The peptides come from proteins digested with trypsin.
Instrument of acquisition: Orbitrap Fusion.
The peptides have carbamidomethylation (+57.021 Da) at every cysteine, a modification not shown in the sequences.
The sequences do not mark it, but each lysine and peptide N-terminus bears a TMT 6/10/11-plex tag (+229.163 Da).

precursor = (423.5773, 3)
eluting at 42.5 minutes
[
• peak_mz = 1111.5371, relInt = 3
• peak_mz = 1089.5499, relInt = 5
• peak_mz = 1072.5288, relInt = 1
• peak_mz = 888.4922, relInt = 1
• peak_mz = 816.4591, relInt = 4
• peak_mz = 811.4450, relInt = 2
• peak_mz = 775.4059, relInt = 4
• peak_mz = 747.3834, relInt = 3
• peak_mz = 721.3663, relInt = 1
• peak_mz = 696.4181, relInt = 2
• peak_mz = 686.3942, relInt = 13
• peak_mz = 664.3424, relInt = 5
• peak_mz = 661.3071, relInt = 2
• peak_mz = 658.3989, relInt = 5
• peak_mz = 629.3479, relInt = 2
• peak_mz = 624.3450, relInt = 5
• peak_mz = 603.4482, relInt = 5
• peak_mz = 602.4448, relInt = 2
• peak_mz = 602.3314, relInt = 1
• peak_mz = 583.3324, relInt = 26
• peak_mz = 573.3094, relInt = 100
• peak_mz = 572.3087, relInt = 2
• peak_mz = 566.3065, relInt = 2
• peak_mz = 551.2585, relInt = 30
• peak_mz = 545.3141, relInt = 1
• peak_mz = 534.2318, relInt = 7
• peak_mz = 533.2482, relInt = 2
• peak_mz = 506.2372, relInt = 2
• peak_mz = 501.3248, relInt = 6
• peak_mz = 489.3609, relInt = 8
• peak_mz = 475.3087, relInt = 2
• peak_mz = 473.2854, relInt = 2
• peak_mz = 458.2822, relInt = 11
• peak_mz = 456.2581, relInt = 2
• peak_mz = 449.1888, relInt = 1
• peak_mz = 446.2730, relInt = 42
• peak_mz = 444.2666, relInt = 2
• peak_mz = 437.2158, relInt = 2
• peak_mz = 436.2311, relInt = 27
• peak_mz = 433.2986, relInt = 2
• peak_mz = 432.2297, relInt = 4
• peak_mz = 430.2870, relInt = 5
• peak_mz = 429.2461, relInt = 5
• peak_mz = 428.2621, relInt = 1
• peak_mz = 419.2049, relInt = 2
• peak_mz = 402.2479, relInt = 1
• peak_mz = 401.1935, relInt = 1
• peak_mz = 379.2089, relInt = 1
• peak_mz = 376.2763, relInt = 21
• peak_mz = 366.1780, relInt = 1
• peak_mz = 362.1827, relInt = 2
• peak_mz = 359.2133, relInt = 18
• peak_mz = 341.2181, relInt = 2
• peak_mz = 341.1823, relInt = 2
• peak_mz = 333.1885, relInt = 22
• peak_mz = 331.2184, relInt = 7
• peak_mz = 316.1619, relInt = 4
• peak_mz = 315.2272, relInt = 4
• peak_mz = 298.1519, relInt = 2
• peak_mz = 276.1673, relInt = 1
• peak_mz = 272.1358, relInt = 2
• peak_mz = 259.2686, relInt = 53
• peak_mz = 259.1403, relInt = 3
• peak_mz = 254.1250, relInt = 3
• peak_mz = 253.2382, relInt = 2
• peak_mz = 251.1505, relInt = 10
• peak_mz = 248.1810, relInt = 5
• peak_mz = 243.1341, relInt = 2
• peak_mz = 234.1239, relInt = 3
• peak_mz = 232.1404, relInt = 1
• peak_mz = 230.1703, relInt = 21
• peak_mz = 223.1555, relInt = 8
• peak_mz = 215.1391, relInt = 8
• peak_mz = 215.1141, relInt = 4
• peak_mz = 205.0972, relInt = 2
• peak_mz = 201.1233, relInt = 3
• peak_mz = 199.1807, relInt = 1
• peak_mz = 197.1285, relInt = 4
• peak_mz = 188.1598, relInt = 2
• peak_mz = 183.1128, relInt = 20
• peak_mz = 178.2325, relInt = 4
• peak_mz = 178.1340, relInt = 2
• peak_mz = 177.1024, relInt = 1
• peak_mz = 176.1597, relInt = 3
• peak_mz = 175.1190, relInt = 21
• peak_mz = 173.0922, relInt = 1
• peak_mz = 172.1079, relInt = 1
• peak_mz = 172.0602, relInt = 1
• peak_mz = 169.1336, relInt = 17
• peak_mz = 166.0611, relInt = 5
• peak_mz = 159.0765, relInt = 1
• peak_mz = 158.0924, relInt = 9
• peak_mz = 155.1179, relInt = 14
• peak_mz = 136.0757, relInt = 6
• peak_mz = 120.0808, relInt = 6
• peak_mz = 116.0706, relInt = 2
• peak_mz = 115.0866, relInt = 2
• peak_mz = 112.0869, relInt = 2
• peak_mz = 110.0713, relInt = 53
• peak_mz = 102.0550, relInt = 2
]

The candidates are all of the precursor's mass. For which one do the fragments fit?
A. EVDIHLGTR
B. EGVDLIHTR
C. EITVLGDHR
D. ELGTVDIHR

Candidate A, EVDIHLGTR.

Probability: 99%
What each peak is:
* 175.1190 = y1 +R
* 276.1673 = y2 +T
* 333.1885 = y3 +G
* 446.2730 = y4 +L
* 583.3324 = y5 +H
* 696.4181 = y6 +I
* 811.4450 = y7 +D
* 359.2133 = b1 +E
* 458.2822 = b2 +V
* 573.3094 = b3 +D
* 686.3942 = b4 +I
* 158.0924 = y1-17
* 259.1403 = y2-17
* 316.1619 = y3-17
* 428.2621 = y4-18
* 429.2461 = y4-17
* 566.3065 = y5-17
* 331.2184 = a1
* 430.2870 = a2
* 545.3141 = a3
* 658.3989 = a4
* 159.0765 = internal GT
* 223.1555 = internal IH-28
* 251.1505 = internal IH
* 366.1780 = internal DIH
* 102.0550 = imm E
* 110.0713 = imm H
* 112.0869 = imm R-17
* 230.1703 = whole tag